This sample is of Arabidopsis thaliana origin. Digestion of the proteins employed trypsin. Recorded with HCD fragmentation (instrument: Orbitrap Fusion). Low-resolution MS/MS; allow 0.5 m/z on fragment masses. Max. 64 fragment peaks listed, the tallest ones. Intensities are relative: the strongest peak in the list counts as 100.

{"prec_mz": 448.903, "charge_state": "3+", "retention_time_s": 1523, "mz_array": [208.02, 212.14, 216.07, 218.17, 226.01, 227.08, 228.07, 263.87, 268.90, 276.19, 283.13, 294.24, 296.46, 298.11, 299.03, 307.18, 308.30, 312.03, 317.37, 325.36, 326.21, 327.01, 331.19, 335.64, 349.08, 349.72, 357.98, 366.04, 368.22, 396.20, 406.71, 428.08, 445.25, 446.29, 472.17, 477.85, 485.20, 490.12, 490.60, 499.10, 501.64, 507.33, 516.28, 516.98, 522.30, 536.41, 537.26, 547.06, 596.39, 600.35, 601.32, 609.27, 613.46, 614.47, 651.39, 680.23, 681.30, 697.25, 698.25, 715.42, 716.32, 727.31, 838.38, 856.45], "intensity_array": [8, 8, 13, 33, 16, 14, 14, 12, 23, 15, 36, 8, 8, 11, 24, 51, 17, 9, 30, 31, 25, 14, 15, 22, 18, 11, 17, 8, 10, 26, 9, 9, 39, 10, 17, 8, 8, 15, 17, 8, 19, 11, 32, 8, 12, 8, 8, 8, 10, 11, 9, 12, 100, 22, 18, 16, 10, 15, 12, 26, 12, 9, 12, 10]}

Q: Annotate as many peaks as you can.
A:
218.17 y2
331.19 y3
445.25 y4
516.28 y5
613.46 y6
307.18 y6²⁺
727.31 y7
490.12 b4
472.17 b4-H2O
216.07 a2
446.29 y4 isotope
614.47 y6 isotope

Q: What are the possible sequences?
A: QDVM(+15.99)KNPANLAK, probability 99%

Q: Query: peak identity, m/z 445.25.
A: m/z 445.25, ion y4, the last 4 residues (NLAK), charge 1+.

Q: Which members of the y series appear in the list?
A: y2, y3, y4, y5, y6 and y7.

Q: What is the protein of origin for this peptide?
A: FAM10 family protein At4g22670 (At4g22670, Q93YR3), residues 408 to 419; number of other genes with the same peptide: 1.